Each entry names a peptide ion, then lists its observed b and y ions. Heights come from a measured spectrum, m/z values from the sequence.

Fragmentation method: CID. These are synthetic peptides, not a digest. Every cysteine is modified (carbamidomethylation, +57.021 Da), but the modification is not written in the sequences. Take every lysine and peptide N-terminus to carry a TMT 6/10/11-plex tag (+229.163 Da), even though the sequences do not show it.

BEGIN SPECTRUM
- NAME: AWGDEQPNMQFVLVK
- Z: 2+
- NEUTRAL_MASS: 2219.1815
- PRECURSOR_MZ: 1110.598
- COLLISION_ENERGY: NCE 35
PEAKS
376.276 | 30 "y1"
475.344 | 19 "y2"
487.287 | 9 "b2"
544.308 | 6 "b3"
588.428 | 31 "y3"
659.335 | 80 "b4"
687.497 | 14 "y4"
716.913 | 2 "y10 2+"
788.378 | 33 "b5"
834.565 | 18 "y5"
916.436 | 100 "b6"
960.498 | 4 "y14 2+"
962.624 | 12 "y6"
1013.489 | 2 "b7"
1093.664 | 11 "y7"
1127.532 | 9 "b8"
1207.707 | 4 "y8"
1258.572 | 12 "b9"
1304.760 | 84 "y9"
1386.631 | 15 "b10"
1432.818 | 16 "y10"
1533.699 | 13 "b11"
1561.861 | 33 "y11"
1632.768 | 21 "b12"
1676.888 | 3 "y12"
1733.909 | 9 "y13"
1745.852 | 16 "b13"
1844.920 | 23 "b14"
1919.989 | 6 "y14"
END SPECTRUM

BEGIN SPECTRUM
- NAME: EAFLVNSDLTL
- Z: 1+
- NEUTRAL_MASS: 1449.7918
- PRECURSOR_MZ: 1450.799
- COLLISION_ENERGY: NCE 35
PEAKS
430.250 | 6 "b2"
577.318 | 26 "b3"
662.336 | 5 "y6"
690.402 | 42 "b4"
761.404 | 4 "y7"
789.471 | 49 "b5"
903.514 | 24 "b6"
990.546 | 13 "b7"
1105.573 | 100 "b8"
1218.657 | 61 "b9"
1319.704 | 56 "b10"
END SPECTRUM

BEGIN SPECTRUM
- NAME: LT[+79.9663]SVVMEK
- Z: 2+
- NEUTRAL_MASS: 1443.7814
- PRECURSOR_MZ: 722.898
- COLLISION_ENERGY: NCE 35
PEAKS
343.254 | 11 "b1"
376.276 | 27 "y1"
505.318 | 15 "y2"
524.268 | 18 "b2"
551.774 | 2 "y7 2+"
611.300 | 3 "b3"
636.359 | 26 "y3"
710.369 | 14 "b4"
735.427 | 32 "y4"
809.437 | 13 "b5"
834.496 | 11 "y5"
921.528 | 100 "y6"
940.478 | 8 "b6"
1069.520 | 9 "b7"
1102.542 | 5 "y7"
END SPECTRUM